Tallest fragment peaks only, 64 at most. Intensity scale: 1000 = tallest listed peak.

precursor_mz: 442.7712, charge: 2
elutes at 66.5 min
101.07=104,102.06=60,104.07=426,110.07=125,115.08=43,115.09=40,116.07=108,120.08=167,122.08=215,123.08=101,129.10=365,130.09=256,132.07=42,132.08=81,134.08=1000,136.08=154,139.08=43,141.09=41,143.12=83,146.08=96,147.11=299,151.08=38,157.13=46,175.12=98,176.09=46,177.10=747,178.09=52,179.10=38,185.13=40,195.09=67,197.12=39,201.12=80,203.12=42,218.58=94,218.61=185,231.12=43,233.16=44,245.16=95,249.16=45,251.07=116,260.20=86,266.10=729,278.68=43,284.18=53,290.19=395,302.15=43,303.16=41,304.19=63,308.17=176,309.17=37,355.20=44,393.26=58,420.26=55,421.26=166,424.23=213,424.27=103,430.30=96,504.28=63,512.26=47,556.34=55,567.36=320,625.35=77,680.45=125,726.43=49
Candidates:
* (cam)-FIHGLIK (85%)
Mods: carbamidomethylation on the N-terminus
Theoretical neutral mass: 883.5280 Da
Precursor mass error: -0.1 ppm
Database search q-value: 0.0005
From protein: ATP-dependent RNA helicase DHX30 (DHX30, Q7L2E3)
Order not fixed by the main ion series: none
Ion assignments: [(110.07, "Imm-H"), (120.08, "Imm-F"), (129.10, "y(1)-H2O"), (130.09, "y(1)-NH3"), (147.11, "y(1)"), (177.10, "a(1)"), (260.20, "y(2)"), (284.18, "y(5)²⁺"), (290.19, "a(2)"), (308.17, "internal IHG"), (421.26, "internal IHGL"), (430.30, "y(4)"), (512.26, "b(4)"), (567.36, "y(5)"), (625.35, "b(5)"), (680.45, "y(6)")]

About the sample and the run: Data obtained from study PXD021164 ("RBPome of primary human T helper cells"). The biological source of the sample is Homo sapiens. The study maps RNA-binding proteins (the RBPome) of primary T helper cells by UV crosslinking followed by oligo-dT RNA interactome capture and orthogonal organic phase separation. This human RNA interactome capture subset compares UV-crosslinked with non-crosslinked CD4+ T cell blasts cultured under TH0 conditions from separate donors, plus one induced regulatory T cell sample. Sample conditions: material: CD4+ T helper cells (TH0 culture); treatment: UV crosslinking; extract: oligo-dT RNA interactome capture eluate, RNase treated. The proteins were cleaved with trypsin. Precursors were fragmented using HCD; instrument: Q Exactive HF.